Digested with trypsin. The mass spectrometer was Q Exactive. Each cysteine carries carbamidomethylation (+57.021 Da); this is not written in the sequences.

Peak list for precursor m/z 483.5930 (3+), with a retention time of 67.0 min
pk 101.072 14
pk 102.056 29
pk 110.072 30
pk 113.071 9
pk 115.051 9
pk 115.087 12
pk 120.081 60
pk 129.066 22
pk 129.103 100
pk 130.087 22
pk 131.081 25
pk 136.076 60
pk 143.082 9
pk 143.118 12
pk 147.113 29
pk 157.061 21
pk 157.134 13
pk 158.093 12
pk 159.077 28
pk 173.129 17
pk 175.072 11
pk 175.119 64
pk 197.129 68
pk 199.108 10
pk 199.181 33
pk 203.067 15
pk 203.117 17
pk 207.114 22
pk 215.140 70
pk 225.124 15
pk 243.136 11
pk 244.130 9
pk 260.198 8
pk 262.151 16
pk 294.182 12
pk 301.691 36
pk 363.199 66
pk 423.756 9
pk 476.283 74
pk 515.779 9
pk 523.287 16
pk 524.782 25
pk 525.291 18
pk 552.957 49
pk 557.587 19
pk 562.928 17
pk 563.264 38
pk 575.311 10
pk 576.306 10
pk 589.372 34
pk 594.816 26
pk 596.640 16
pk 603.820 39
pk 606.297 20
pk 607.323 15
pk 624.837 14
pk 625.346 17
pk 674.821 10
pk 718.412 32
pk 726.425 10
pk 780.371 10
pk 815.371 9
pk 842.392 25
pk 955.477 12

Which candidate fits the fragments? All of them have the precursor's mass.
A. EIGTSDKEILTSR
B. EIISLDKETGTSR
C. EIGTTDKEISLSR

A; EIGTSDKEILTSR. Matched b and y ions: 11 for A, 5 for B and 6 for C.

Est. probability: 0.99
Interpreted peaks: 175.119 = y1, 262.151 = y2, 363.199 = y3, 476.283 = y4, 589.372 = y5, 718.412 = y6, 423.756 = y7^2, 524.782 = y9^2, 575.311 = y10^2, 603.820 = y11^2, 243.136 = b2, 158.093 = y1-17, 515.779 = y9-18^2, 594.816 = y11-18^2, 225.124 = b2-18, 842.392 = b8-18, 955.477 = b9-18, 102.056 = a1, 215.140 = a2